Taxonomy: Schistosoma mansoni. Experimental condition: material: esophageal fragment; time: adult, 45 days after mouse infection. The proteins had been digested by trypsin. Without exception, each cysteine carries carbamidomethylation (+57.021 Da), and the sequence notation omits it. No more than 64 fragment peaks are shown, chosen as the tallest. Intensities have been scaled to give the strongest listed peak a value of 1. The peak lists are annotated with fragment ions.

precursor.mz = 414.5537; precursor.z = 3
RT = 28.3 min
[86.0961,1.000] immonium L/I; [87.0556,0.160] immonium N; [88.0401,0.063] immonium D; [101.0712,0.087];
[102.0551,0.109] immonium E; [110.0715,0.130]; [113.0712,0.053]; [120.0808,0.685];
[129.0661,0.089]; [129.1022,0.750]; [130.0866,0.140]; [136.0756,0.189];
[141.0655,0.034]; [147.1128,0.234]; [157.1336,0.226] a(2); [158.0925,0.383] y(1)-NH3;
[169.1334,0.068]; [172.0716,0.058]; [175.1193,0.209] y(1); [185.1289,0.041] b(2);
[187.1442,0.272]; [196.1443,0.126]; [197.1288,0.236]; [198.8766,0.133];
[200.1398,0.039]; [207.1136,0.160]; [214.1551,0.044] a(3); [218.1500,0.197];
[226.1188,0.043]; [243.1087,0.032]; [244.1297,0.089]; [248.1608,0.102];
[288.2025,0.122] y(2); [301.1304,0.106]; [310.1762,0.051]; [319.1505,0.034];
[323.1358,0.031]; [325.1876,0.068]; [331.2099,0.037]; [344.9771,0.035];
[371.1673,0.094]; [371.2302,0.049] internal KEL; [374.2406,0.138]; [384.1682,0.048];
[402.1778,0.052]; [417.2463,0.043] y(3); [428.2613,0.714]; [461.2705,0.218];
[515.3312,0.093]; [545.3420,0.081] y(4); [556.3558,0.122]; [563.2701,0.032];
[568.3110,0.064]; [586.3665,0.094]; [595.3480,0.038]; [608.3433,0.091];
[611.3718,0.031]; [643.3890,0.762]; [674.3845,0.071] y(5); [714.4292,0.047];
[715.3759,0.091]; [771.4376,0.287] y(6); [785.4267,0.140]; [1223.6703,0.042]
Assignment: ALGNDPEKELR - almost certain
Mods: none
Precursor mass error: -1.5 ppm
Taxon: Schistosoma mansoni
Observed mass: 1240.639 Da
Another precursor seems to contribute: QITINDKPVGR, charge 3, m/z 414.24; its peaks: y(3) 331.2099, y(4) 428.2613, y(5) 556.3558, y(7) 785.4267